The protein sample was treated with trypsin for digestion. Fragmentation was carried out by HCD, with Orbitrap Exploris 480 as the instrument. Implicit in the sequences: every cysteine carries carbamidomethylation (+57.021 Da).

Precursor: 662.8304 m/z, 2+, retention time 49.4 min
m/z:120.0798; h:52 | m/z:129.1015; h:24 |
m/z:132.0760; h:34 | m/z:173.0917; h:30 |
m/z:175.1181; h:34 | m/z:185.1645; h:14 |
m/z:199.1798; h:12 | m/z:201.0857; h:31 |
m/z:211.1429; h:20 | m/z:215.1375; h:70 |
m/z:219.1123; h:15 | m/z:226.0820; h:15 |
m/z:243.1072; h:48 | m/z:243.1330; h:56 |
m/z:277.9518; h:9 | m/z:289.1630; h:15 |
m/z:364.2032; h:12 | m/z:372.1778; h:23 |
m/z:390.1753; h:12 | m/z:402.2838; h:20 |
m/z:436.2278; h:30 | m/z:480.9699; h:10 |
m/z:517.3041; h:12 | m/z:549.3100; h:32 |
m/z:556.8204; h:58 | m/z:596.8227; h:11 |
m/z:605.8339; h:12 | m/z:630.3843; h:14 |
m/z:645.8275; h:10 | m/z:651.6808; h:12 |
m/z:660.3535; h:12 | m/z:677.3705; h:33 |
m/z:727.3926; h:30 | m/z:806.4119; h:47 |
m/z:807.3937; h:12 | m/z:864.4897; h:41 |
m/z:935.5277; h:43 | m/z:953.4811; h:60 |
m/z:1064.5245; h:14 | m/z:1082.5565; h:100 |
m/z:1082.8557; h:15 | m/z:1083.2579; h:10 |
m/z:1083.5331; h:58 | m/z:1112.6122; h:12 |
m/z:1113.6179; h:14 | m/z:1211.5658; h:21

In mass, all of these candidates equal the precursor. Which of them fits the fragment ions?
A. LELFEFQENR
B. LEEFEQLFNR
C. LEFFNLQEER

B - LEEFEQLFNR.

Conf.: 99%
Peak identities:
mz,ion
175.12,y1
289.16,y2
436.23,y3
549.31,y4
677.37,y5
806.41,y6
953.48,y7
1211.57,y9
243.13,b2
372.18,b3
215.14,a2
120.08,immonium F